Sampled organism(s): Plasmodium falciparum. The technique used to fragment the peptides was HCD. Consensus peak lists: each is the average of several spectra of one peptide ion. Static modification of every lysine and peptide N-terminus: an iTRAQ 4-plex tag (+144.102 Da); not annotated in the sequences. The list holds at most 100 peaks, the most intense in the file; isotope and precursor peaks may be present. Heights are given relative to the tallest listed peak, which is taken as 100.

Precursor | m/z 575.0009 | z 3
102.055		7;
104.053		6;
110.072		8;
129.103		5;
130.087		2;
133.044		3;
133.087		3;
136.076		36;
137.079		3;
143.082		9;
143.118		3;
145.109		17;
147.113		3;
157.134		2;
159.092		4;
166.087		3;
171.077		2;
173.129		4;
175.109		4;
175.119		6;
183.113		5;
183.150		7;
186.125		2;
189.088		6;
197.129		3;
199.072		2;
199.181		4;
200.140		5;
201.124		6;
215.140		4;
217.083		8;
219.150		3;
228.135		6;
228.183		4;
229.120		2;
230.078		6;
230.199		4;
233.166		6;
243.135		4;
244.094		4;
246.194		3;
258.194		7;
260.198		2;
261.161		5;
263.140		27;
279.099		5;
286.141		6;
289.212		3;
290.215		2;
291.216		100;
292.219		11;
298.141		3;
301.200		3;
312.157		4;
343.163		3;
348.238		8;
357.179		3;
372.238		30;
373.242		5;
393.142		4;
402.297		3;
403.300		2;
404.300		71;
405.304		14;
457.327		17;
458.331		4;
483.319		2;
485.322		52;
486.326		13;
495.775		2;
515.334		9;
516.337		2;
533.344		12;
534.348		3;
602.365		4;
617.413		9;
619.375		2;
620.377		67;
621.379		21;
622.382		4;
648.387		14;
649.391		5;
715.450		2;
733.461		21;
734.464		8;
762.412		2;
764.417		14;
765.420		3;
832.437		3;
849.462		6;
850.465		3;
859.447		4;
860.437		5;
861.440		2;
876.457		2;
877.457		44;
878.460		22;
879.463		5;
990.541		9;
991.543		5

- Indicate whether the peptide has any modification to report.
  No modifications to list.

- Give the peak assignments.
    291.216 y1
  404.300 y2
  533.344 y3
  620.377 y4
  733.461 y5
  258.194 b1
  372.238 b2
  485.322 b3
  648.387 b4
  877.457 b6
  990.541 b7
  515.334 y3-H2O
  602.365 y4-H2O
  715.450 y5-H2O
  859.447 b6-H2O
  860.437 b6-NH3
  230.199 a1
  457.327 a3
  849.462 a6
  173.129 int IS-CO
  183.113 int IS-H2O
  189.088 int SE-CO
  199.072 int SE-H2O
  200.140 int NI-CO
  201.124 int IS
  215.140 int EI-CO
  217.083 int SE
  228.135 int NI
  230.078 int DN
  243.135 int EI
  279.099 int YD
  343.163 int DNI
  393.142 int YDN
  102.055 imm. E
  136.076 imm. Y
  145.109 tag ion
  137.079 imm. Y isotope
  292.219 y1 isotope
  373.242 b2 isotope
  405.304 y2 isotope
  458.331 a3 isotope
  486.326 b3 isotope
  516.337 y3-H2O isotope
  534.348 y3 isotope
  621.379 y4 isotope
  622.382 y4 2nd isotope
  649.391 b4 isotope
  734.464 y5 isotope
  850.465 a6 isotope
  861.440 b6-NH3 isotope
  878.460 b6 isotope
  879.463 b6 2nd isotope
  991.543 b7 isotope

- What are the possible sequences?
  INIYDNIISEIK
Confidence: near certain